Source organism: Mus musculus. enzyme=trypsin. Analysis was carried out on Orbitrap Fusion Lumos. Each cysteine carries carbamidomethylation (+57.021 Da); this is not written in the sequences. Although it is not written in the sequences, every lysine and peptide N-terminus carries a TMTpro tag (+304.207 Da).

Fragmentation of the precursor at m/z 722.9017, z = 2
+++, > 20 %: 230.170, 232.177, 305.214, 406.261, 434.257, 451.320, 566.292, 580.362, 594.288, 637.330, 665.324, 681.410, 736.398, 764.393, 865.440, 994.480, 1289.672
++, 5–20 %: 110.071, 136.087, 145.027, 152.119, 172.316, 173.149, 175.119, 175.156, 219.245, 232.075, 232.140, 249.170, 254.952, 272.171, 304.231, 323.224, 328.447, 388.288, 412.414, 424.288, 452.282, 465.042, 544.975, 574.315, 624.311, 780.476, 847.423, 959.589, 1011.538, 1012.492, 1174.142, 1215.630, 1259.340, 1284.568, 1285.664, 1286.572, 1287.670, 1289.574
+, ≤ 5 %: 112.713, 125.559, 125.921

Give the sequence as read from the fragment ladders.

Given a precursor m/z of 722.9017 and a charge of 2+, the neutral mass equals 1443.789 Da.

Starting from water plus a proton (19.018), the y series reads from the C-terminus:
y1 451.320: +432.302 = K(+304.21)
y2 580.362: +129.042 = E
y3 681.410: +101.048 = T
y4 780.476: +99.066 = V
y6 1011.538: +231.062 = a gap, perhaps A + C(+57.02)
Subtracting the last y ion from MH+: 433.26 = E with the terminal +304.21

The b series goes from the N-terminus, and its starting value is a proton (1.007):
b1 434.257: +433.250 = E with the terminal +304.21
b2 594.288: +160.031 = C(+57.02)
b3 665.324: +71.036 = A
b4 764.393: +99.069 = V
b5 865.440: +101.047 = T
b6 994.480: +129.040 = E
Gap from the last b ion to MH+ - H2O: 432.31 = K(+304.21)

Assigned peptide ECAVTEK, theoretical mass 1443.789 Da.

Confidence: 99%
Assigned peaks: y1 451.320; y2 580.362; y3 681.410; y4 780.476; y6 1011.538; b1 434.257; b2 594.288; b3 665.324; b4 764.393; b5 865.440; b6 994.480; b5-H2O 847.423; a1 406.261; a2 566.292; a3 637.330; a4 736.398; CA internal 232.075; tag ion 305.214